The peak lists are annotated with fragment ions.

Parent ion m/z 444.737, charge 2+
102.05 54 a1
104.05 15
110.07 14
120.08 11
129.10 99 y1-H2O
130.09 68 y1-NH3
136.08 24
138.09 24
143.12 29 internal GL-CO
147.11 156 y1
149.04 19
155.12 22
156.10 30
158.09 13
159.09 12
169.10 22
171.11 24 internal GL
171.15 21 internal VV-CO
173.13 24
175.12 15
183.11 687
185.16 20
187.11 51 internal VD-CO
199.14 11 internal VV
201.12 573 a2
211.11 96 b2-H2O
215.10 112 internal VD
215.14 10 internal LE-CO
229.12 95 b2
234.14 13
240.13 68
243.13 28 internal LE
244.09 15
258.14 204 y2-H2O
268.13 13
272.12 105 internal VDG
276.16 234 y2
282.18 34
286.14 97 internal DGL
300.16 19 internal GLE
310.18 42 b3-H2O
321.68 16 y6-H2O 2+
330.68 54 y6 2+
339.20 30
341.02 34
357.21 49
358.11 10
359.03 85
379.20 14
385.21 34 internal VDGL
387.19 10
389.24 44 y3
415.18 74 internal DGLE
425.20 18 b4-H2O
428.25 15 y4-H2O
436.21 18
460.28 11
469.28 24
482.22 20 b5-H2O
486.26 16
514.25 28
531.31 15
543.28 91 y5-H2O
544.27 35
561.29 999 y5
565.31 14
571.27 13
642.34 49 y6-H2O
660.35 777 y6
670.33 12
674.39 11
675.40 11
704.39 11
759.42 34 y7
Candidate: EVVDGLEK (high, 99%)
Mods: none
Monoisotopic mass: 887.4600 Da
Bond coverage: 6 of 7
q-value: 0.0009
Source protein: Catechol O-methyltransferase (COMT, P21964)

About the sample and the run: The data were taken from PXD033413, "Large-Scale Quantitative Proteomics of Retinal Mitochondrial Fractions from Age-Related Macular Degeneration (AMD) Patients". Sample source (organism): Homo sapiens. Conditions of this sample: material: retinal pigment epithelium, organelle-enriched fraction; clinical group: no AMD (Minnesota Grading System stage 1). Peptides were produced with trypsin as the protease. The measurements were made on Orbitrap Fusion Lumos.